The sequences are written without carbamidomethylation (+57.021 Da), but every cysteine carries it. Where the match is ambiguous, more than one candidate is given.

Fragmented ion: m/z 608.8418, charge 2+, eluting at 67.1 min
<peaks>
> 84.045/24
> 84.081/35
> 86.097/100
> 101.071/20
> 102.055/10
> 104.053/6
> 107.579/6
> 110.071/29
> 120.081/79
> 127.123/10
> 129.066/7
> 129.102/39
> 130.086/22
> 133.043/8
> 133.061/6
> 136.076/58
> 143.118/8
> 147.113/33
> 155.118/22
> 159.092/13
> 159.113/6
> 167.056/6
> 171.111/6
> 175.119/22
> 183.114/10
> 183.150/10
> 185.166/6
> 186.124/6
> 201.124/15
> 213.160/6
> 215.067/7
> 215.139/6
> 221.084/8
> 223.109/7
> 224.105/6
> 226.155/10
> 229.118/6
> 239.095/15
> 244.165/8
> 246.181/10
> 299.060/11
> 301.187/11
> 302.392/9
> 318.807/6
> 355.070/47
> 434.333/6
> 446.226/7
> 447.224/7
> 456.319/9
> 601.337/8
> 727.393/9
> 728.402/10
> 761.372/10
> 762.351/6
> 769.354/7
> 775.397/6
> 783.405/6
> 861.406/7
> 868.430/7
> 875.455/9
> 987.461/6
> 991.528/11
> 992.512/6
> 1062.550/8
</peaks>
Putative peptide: (+26)-KAFDICPLVK
Posterior probability: 75%
Precursor neutral mass: 1215.669 Da
Annotation: immonium K-NH3 at 84.081, immonium L/I at 86.097, immonium F at 120.081, a1 at 127.123, y1-H2O at 129.102, y1-NH3 at 130.086, immonium C(cam) at 133.043, y1 at 147.113, b1 at 155.118, b2 at 226.155, y2 at 246.181, internal-AFDI at 447.224, y4 at 456.319, b5 at 601.337, b6 at 761.372, y8 at 991.528

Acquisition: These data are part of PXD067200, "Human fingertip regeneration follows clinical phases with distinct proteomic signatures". Sample source (organism): Homo sapiens. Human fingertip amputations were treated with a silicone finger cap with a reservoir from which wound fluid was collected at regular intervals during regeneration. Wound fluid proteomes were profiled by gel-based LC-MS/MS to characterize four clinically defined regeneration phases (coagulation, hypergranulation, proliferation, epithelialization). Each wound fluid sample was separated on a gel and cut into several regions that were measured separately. Recorded for this sample: material: wound fluid; clinical group: fingertip amputation wound; treatment: silicone finger cap. Peptides were produced with trypsin as the protease. Spectra from Q Exactive HF.